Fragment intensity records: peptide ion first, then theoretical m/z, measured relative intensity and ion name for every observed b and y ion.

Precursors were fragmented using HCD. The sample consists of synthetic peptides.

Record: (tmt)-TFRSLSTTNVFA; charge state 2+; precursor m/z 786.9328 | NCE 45
[461.271, 100.0] b6^2, [619.341, 98.5] b9^2, [511.795, 79.7] b7^2, [237.123, 63.8] y2, [1237.674, 60.9] b9
[562.319, 46.4] b8^2, [834.503, 39.1] b5, [721.419, 37.7] b4, [921.536, 37.7] b6, [1123.631, 20.3] b8
[1022.583, 13.0] b7

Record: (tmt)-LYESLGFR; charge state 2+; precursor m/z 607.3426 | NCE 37
[175.119, 100.0] y1, [722.392, 96.0] b4, [892.498, 90.0] b6, [871.431, 82.0] y7, [579.325, 71.0] y5
[635.360, 67.0] b3, [343.254, 60.0] b1, [835.476, 33.0] b5, [506.318, 32.0] b2, [708.367, 25.0] y6
[379.209, 13.0] y3, [492.293, 11.0] y4, [322.187, 7.0] y2

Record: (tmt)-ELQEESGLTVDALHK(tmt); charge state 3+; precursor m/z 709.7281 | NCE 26
[513.335, 100.0] y2, [257.171, 66.0] y2^2, [812.483, 50.0] y5, [376.276, 47.0] y1, [876.454, 47.0] b14^2
[1002.494, 32.0] b7, [349.232, 29.0] y4^2, [1115.578, 29.0] b8, [626.419, 23.0] y3, [1614.842, 20.0] b13
[697.456, 11.0] y4, [1216.626, 11.0] b9, [456.279, 10.0] y6^2, [858.441, 10.0] b5, [313.713, 9.0] y3^2
[406.745, 9.0] y5^2, [506.803, 9.0] y7^2, [729.398, 9.0] b4, [945.473, 8.0] b6, [1012.599, 8.0] y7
[635.372, 7.0] y10^2, [1430.721, 7.0] b11

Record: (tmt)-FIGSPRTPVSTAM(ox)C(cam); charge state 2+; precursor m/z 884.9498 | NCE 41
[377.239, 100.0] b1, [634.376, 56.0] b4, [179.048, 46.0] y1, [490.323, 36.0] b2, [547.344, 30.0] b3
[686.893, 21.0] b11^2, [722.411, 20.0] b12^2, [326.084, 16.0] y2, [731.429, 9.0] b5, [592.853, 8.0] b9^2
[636.369, 8.0] b10^2, [397.121, 4.0] y3, [1372.779, 4.0] b11

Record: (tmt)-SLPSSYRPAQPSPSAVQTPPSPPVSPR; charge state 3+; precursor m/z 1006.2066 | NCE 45
[317.202, 100.0] b1, [933.515, 66.0] y9, [430.286, 62.0] b2, [652.378, 44.0] y6, [836.462, 36.0] y8
[864.466, 29.0] b6, [272.172, 24.0] y2, [878.465, 24.0] b15^2, [175.119, 20.0] y1, [701.403, 19.0] b5
[555.325, 15.0] y5, [842.946, 15.0] b14^2, [658.862, 13.0] b10^2, [739.410, 13.0] y7, [326.692, 12.0] y6^2
[614.371, 12.0] b4, [359.204, 11.0] y3, [1034.563, 11.0] y10, [750.904, 9.0] b12^2, [927.999, 7.0] b16^2
[1162.621, 7.0] y11, [1261.690, 7.0] y12, [1516.812, 7.0] y15, [1020.568, 5.0] b7, [1700.897, 5.0] y17
[458.272, 3.0] y4, [467.261, 3.0] y9^2

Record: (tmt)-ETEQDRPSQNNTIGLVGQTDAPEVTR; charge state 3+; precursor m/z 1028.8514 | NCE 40
[672.367, 100.0] y6, [900.440, 32.0] b14^2, [832.389, 27.0] b5, [175.119, 25.0] y1, [1073.522, 25.0] y10
[815.387, 20.0] b12^2, [601.330, 18.0] y5, [1342.696, 18.0] y13, [359.213, 15.0] b1, [375.235, 15.0] y3
[589.303, 13.0] b3, [956.982, 13.0] b15^2, [1172.574, 12.0] b8, [764.863, 11.0] b11^2, [871.929, 10.0] b13^2
[1127.083, 9.0] y21^2, [888.442, 8.0] y8, [717.362, 7.0] b4, [276.167, 6.0] y2, [787.394, 6.0] y7
[460.260, 5.0] b2, [1006.516, 5.0] b16^2, [494.749, 4.0] b6^2, [707.842, 4.0] b10^2, [1016.501, 4.0] y9
[1035.027, 3.0] b17^2, [1207.093, 3.0] b20^2, [1285.675, 3.0] y12, [1556.828, 3.0] y15, [504.278, 2.0] y4
[650.820, 2.0] b9^2, [988.490, 2.0] b6, [1355.660, 2.0] b23^2, [1670.871, 2.0] y16, [1099.056, 1.0] b18^2
[1242.612, 1.0] b21^2, [1248.625, 1.0] y23^2, [1363.671, 1.0] y25^2

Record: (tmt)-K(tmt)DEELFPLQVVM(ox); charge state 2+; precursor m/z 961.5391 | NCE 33
[779.948, 100.0] b9^2, [610.850, 86.0] b6^2, [715.918, 49.0] b8^2, [1220.693, 40.0] b6, [829.482, 35.0] b10^2
[265.122, 33.0] y2, [166.053, 27.0] y1, [659.376, 27.0] b7^2, [1073.624, 16.0] b5, [960.540, 10.0] b4
[879.016, 7.0] b11^2, [1430.830, 7.0] b8, [702.385, 6.0] y6, [364.190, 5.0] y3, [702.455, 5.0] b2
[1558.888, 5.0] b9, [492.249, 4.0] y4, [587.428, 4.0] b1, [831.498, 2.0] b3, [1657.957, 2.0] b10
[849.454, 1.0] y7, [1317.745, 1.0] b7

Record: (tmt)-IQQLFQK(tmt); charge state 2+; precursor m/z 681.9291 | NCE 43
[599.371, 100.0] b3, [343.254, 96.0] b1, [471.313, 84.0] b2, [376.276, 80.0] y1, [651.403, 56.0] y3
[712.456, 52.0] b4, [504.334, 48.0] y2, [764.487, 28.0] y4, [859.524, 21.0] b5, [1020.604, 14.0] y6
[892.545, 10.0] y5, [987.582, 8.0] b6

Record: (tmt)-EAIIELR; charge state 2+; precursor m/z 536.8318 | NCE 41
[288.203, 100.0] y2, [543.334, 96.0] b3, [175.119, 69.0] y1, [430.250, 58.0] b2, [656.418, 47.0] b4
[785.461, 44.0] b5, [359.213, 28.0] b1, [714.451, 22.0] y6, [417.246, 5.0] y3, [530.330, 5.0] y4
[643.414, 5.0] y5

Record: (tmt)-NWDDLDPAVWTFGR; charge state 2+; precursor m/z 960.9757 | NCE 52
[344.213, 100.0] b1, [175.119, 59.1] y1, [760.346, 56.8] b4, [645.319, 29.5] b3, [988.457, 27.3] b6
[232.140, 22.7] y2, [379.209, 18.2] y3, [933.494, 15.9] y8, [480.257, 11.4] y4, [530.292, 9.1] b2
[666.336, 4.5] y5, [873.430, 4.5] b5